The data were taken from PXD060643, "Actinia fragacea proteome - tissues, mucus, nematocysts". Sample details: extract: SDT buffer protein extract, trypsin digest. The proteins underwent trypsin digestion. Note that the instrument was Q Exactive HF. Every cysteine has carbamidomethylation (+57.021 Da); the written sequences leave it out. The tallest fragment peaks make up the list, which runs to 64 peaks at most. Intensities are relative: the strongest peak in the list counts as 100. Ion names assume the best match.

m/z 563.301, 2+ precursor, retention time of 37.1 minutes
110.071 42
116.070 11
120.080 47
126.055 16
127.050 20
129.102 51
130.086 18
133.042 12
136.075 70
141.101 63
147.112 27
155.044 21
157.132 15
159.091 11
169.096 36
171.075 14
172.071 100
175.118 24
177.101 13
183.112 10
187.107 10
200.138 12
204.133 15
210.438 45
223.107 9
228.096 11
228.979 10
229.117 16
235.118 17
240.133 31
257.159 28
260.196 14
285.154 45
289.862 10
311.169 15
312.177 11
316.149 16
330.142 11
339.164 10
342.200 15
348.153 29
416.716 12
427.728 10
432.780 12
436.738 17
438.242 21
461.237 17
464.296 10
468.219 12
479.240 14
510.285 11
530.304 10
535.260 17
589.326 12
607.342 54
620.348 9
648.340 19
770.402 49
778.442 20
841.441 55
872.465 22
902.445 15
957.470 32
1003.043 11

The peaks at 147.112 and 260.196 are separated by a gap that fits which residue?
Here the gap is 113.084, a match for leucine or isoleucine (L/I) with its residue mass of 113.084.

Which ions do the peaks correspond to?
mz,ion
147.112,y1
260.196,y2
510.285,y4
607.342,y5
770.402,y6
841.441,y7
172.071,b2
285.154,b3
129.102,y1-H2O
130.086,y1-NH3
589.326,y5-H2O
155.044,b2-NH3
339.164,b4-NH3
257.159,a3
330.142,int. YPS-H2O
348.153,int. YPS
461.237,int. PSYI
136.075,imm(Y)

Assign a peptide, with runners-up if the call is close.
GNIAYPSYIK
Certainty: confident

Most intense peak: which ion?
m/z 172.071 is labelled b2, which refers to the first 2 residues (GN), charge 1+.